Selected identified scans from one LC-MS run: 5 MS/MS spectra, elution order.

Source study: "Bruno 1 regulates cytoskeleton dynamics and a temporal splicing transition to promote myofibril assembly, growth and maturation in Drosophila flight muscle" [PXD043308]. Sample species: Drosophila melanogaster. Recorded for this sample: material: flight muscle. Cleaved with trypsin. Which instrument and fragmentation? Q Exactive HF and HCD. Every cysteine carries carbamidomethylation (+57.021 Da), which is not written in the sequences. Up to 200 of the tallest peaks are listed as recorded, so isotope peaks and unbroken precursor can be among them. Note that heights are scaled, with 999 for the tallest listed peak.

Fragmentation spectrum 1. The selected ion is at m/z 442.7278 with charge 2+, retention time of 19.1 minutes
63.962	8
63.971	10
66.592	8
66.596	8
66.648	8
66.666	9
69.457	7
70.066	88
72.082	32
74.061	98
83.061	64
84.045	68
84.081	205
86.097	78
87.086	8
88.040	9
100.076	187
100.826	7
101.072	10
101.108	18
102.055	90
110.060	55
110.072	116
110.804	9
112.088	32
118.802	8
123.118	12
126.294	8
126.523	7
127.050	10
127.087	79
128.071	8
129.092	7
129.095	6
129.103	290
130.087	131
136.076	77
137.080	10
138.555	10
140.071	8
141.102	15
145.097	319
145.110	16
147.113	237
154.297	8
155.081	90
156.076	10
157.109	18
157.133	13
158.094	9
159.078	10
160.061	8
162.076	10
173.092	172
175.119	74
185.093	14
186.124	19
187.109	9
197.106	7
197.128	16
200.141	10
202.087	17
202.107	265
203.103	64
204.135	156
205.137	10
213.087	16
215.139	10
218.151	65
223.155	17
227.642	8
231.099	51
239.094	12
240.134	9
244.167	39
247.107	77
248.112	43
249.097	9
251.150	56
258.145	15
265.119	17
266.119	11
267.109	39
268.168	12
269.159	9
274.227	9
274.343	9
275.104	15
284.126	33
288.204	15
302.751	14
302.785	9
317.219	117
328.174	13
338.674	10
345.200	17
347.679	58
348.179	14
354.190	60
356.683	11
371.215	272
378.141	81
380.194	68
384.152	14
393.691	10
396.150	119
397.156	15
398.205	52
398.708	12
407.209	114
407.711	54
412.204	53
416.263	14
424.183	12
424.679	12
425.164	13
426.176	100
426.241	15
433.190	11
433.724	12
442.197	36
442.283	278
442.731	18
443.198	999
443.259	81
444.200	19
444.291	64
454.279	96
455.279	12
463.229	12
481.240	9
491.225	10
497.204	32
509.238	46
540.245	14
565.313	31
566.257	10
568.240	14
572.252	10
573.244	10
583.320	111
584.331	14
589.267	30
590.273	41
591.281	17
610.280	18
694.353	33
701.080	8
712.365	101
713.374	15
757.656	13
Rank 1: ATEEHIGK - 0.99
Neutral mass: 883.441 Da
Residues whose order the peaks leave open: none
Peak identities: 74.061 [immonium T], 84.045 [immonium E-H2O], 84.081 [immonium K-NH3], 86.097 [immonium L/I], 101.108 [immonium K], 102.055 [immonium E], 110.072 [immonium H], 129.103 [y1-H2O], 130.087 [y1-NH3], 145.097 [a2], 147.113 [y1], 155.081 [b2-H2O], 173.092 [b2], 186.124 [y2-H2O], 187.109 [y2-NH3], 204.135 [y2], 205.137 [y2 13C], 227.642 [y4++], 284.126 [b3-H2O], 317.219 [y3], 347.679 [y6-H2O++], 348.179 [y6-H2O++ 13C], 356.683 [y6++], 378.141 [EEH-H2O internal], 380.194 [EHI internal], 396.150 [EEH internal], 397.156 [EEH internal 13C], 398.205 [y7-H2O++], 398.708 [y7-H2O++ 13C], 407.209 [y7++], 407.711 [y7++ 13C], 433.724 [parent-H2O++], 442.731 [parent++], 454.279 [y4], 455.279 [y4 13C], 509.238 [EEHI internal], 540.245 [a5], 565.313 [y5-H2O], 568.240 [b5], 583.320 [y5], 694.353 [y6-H2O], 712.365 [y6], 713.374 [y6 13C]

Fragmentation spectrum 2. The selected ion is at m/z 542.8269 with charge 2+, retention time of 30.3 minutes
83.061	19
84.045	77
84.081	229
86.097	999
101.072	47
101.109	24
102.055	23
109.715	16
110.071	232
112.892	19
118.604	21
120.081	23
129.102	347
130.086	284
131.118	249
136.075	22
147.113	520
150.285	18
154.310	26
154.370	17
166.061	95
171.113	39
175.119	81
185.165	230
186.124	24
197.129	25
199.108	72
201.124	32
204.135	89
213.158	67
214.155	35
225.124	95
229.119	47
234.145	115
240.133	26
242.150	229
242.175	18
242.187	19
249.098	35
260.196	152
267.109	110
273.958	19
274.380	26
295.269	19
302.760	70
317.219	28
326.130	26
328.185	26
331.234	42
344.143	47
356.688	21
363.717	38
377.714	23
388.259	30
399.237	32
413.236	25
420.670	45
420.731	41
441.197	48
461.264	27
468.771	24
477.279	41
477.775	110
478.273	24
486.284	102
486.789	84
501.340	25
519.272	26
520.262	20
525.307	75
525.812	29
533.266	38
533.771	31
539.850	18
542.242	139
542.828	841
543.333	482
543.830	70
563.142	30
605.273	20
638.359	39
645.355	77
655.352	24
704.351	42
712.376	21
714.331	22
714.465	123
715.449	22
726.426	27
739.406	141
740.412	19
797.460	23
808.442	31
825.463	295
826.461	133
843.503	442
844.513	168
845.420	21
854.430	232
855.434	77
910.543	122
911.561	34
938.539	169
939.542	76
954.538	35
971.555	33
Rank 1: LQEQRVALK - 0.99
Neutral mass: 1083.639 Da
Residues whose order the peaks leave open: Q4-R5
Peak identities: 84.045 [immonium E-H2O], 84.081 [immonium K-NH3], 86.097 [immonium L/I], 101.072 [immonium Q], 101.109 [immonium K], 102.055 [immonium E], 129.102 [y1-H2O], 130.086 [y1-NH3], 147.113 [y1], 171.113 [VA internal], 214.155 [a2], 225.124 [b2-NH3], 242.150 [b2], 242.187 [y2-H2O], 260.196 [y2], 331.234 [y3], 377.714 [b6++], 413.236 [b7++], 461.264 [b8-NH3++], 477.279 [y8-H2O++], 477.775 [y8-NH3++], 478.273 [y8-NH3++ 13C], 486.284 [y8++], 486.789 [y8++ 13C], 542.828 [parent++], 543.333 [parent++ 13C], 655.352 [b5], 714.465 [y6], 797.460 [a7], 825.463 [b7], 826.461 [b7 13C], 843.503 [y7], 844.513 [y7 13C], 910.543 [a8], 938.539 [b8], 939.542 [b8 13C], 954.538 [y8-NH3], 971.555 [y8]

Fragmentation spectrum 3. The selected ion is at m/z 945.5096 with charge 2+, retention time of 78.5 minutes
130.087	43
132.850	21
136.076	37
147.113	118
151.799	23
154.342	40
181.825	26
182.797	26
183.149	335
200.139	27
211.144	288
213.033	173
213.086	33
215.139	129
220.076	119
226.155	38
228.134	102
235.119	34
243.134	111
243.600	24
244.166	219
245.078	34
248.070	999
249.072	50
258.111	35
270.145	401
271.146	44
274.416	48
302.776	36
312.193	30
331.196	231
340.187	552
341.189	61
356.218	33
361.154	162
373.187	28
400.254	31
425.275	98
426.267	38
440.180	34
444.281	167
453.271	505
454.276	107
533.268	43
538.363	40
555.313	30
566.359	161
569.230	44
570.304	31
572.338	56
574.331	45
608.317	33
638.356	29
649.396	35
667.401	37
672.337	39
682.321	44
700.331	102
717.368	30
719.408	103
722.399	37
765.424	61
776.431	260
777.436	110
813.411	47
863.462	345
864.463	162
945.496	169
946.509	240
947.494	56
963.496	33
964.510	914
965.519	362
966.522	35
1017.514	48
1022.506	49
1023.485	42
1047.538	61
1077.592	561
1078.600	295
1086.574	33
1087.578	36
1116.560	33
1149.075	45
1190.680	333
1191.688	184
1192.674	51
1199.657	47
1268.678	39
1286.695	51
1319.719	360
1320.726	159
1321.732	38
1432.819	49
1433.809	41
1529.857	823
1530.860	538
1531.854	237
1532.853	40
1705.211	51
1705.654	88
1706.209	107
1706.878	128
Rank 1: SCIPLELITSGFQLSPK - 0.99
Neutral mass: 1889.005 Da
Residues whose order the peaks leave open: S1-C2, P4-L5
Peak identities: 130.087 [y1-NH3], 147.113 [y1], 183.149 [IP-CO internal], 211.144 [IP internal], 215.139 [IT internal], 220.076 [a2], 226.155 [y2-H2O], 243.134 [LE internal], 244.166 [y2], 248.070 [b2], 249.072 [b2 13C], 331.196 [y3], 340.187 [PLE internal], 341.189 [PLE internal 13C], 356.218 [LEL internal], 361.154 [b3], 426.267 [y4-H2O], 444.281 [y4], 453.271 [IPLE internal], 454.276 [IPLE internal 13C], 555.313 [y5-NH3], 566.359 [PLELI internal], 572.338 [y5], 667.401 [PLELIT internal], 672.337 [a6], 682.321 [b6-H2O], 700.331 [b6], 719.408 [y6], 776.431 [y7], 777.436 [y7 13C], 813.411 [b7], 863.462 [y8], 864.463 [y8 13C], 964.510 [y9], 965.519 [y9 13C], 966.522 [y9 13C2], 1077.592 [y10], 1078.600 [y10 13C], 1190.680 [y11], 1191.688 [y11 13C], 1319.719 [y12], 1320.726 [y12 13C], 1321.732 [y12 13C2], 1529.857 [y14], 1530.860 [y14 13C], 1531.854 [y14 13C2], 1532.853 [y14 13C3]

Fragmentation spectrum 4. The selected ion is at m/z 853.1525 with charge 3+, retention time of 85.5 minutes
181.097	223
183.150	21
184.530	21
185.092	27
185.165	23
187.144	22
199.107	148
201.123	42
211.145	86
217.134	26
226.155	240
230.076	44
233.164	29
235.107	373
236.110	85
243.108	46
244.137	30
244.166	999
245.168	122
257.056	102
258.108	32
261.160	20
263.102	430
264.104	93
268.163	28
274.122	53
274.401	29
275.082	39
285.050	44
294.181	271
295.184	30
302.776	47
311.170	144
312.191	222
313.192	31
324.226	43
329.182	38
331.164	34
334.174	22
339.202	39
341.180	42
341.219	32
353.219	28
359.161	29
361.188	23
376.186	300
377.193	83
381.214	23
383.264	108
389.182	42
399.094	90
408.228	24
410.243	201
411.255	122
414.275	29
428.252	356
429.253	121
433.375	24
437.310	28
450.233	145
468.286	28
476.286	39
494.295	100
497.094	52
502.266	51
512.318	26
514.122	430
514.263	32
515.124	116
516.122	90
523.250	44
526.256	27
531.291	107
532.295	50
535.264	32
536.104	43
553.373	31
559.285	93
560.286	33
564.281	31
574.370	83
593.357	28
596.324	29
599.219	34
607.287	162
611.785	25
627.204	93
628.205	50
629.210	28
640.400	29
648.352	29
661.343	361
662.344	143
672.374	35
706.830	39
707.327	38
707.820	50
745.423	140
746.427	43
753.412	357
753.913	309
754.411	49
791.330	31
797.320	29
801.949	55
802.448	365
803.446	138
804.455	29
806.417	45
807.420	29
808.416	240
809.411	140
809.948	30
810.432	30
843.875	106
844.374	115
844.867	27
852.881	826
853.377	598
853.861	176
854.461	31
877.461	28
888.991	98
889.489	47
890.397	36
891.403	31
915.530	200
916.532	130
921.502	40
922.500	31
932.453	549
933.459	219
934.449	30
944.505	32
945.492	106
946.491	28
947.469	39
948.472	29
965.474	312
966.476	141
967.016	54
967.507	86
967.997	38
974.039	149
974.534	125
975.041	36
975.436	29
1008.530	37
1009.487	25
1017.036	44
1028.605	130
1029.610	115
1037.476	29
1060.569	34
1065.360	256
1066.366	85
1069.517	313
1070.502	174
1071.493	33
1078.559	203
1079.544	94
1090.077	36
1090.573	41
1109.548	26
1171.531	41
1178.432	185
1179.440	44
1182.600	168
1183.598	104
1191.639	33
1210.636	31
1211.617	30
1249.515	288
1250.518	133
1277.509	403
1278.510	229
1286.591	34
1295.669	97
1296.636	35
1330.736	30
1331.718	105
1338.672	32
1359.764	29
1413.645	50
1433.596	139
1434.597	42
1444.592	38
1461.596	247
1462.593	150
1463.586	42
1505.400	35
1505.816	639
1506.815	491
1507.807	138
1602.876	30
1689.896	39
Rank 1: TVPTLVGLASIPLIIHPIDSMVDR - 0.90
Neutral mass: 2556.436 Da
Residues whose order the peaks leave open: T1-V2, P3-V6, G7-L8, A9-S10, P12-L13, P17-D19, S20-R24
Peak identities: 201.123 [b2], 381.214 [b4-H2O], 494.295 [b5-H2O], 526.256 [y9-H2O++], 535.264 [y9++], 593.357 [b6-H2O], 607.287 [y5], 648.352 [y11++], 753.412 [y13++], 753.913 [y13++ 13C], 754.411 [y13++ 13C2], 809.948 [y14++], 888.991 [y16++], 889.489 [y16++ 13C], 932.453 [y8], 933.459 [y8 13C], 974.039 [y18++], 974.534 [y18++ 13C], 975.041 [y18++ 13C2], 1069.517 [y9], 1182.600 [y10], 1183.598 [y10 13C], 1295.669 [y11], 1505.816 [y13], 1506.815 [y13 13C], 1507.807 [y13 13C2]

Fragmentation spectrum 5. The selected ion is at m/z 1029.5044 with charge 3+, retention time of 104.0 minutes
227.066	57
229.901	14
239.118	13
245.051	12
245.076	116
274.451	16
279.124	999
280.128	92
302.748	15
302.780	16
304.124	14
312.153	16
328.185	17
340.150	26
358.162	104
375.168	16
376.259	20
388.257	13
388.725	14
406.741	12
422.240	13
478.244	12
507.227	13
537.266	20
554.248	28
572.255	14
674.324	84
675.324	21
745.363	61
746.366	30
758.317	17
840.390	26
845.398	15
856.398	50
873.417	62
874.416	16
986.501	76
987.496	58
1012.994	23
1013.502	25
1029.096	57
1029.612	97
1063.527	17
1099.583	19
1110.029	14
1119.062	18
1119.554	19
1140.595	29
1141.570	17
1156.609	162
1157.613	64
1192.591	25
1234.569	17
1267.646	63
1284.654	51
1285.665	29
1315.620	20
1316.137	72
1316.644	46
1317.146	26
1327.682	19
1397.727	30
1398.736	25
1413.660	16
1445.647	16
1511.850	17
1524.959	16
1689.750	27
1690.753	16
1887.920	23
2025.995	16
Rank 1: EDLVDMFIVHTMEEIQGLIQAHDQFK - 0.99
Neutral mass: 3085.491 Da
Residues whose order the peaks leave open: E1-D2, I8-V9, T11-E14, Q24-K26
Peak identities: 227.066 [b2-H2O], 245.076 [b2], 328.185 [DLV internal], 340.150 [b3-H2O], 358.162 [b3], 422.240 [y3], 507.227 [DMFI internal], 537.266 [y4], 554.248 [b5-H2O], 572.255 [b5], 674.324 [y5], 675.324 [y5 13C], 745.363 [y6], 746.366 [y6 13C], 856.398 [y7-NH3], 873.417 [y7], 874.416 [y7 13C], 986.501 [y8], 987.496 [y8 13C], 1012.994 [y17++], 1013.502 [y17++ 13C], 1099.583 [y9], 1119.062 [y19++], 1156.609 [y10], 1157.613 [y10 13C], 1192.591 [y20++], 1267.646 [y11-NH3], 1284.654 [y11], 1285.665 [y11 13C], 1315.620 [y22++], 1397.727 [y12], 1398.736 [y12 13C], 1413.660 [b12-H2O], 1689.750 [b14], 1690.753 [b14 13C], 1887.920 [y16]